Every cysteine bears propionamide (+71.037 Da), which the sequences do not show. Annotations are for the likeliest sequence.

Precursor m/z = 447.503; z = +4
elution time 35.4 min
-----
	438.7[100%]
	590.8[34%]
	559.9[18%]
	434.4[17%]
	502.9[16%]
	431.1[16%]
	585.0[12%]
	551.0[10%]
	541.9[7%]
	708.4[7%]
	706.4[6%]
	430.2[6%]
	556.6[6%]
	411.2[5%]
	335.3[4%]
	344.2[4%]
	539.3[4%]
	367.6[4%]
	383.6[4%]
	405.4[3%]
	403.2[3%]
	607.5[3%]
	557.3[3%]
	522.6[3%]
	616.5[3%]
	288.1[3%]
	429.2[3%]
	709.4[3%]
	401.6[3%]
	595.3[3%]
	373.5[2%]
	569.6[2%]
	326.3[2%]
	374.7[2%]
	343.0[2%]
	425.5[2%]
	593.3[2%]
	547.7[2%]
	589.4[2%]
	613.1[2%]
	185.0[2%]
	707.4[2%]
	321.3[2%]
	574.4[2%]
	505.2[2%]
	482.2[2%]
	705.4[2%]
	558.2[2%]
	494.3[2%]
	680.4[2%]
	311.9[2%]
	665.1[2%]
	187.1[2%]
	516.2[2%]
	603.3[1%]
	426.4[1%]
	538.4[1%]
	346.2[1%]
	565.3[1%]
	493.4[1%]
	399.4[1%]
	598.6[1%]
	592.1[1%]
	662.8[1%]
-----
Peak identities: 502.9 = y9²⁺, 551.0 = b10²⁺ or y10-H2O²⁺, 559.9 = y10²⁺, 616.5 = y11²⁺
Top hit: QKLADLNTTDLEVAKK
Conf.: 99%
PTMs: none
Explained intensity: 13%
Neutral mass: 1785.983 Da
Residues the ladder does not order: Q1-D5, T8-K16

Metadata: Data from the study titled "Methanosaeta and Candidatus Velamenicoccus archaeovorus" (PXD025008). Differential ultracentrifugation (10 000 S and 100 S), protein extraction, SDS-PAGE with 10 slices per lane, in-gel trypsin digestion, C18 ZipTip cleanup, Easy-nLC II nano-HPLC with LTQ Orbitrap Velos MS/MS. The sample: run type: fraction series; organism: Methanosaeta and Candidatus Velamenicoccus archaeovorus (enrichment culture); material: cells; medium: methanogenic medium with limonene as carbon source; fraction: gel slice 10. Proteins were subjected to digestion with trypsin. The peptide ions were fragmented by CID; the mass spectrometer was LTQ Orbitrap Velos. Fragments were measured at unit resolution, so match them within 0.5 m/z.